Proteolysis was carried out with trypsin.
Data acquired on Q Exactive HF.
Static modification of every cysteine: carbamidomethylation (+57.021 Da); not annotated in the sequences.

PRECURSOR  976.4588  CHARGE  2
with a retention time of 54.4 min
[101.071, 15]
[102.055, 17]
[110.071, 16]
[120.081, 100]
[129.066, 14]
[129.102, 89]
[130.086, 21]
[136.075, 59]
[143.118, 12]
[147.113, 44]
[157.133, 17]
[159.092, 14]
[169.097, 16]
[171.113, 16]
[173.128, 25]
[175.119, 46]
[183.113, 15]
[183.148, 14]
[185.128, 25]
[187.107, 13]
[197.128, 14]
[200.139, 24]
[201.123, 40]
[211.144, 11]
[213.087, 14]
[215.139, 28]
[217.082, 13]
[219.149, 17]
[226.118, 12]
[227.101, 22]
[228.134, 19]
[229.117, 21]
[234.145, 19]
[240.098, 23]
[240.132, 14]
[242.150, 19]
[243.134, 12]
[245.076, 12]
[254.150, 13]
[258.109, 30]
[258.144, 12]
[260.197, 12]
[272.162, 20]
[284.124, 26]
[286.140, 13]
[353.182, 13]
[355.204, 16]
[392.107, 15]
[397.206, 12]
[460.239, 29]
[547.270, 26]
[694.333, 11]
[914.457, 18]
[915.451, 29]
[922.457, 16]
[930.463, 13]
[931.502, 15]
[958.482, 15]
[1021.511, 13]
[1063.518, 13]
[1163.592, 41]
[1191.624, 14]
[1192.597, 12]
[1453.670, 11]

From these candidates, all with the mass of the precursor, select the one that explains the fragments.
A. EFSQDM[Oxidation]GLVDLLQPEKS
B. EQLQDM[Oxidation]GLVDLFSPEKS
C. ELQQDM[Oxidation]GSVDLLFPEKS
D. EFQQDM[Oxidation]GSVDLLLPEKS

Option B. Matching the b and y ions to the spectrum gives 2 for A, 9 for B, 5 for C and 2 for D.

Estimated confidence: probable, 90%
Ion assignments: imm(Q) at 101.071 | a(1) at 102.055 | imm(F) at 120.081 | y(2) at 234.145 | b(2)-H2O at 240.098 | b(2) at 258.109 | b(3)-H2O at 353.182 | y(4) at 460.239 | y(5) at 547.270 | y(6) at 694.333 | b(16)-NH3²⁺ at 915.451 | y(8) at 922.457 | y(9) at 1021.511 | y(11) at 1191.624 | y(13) at 1453.670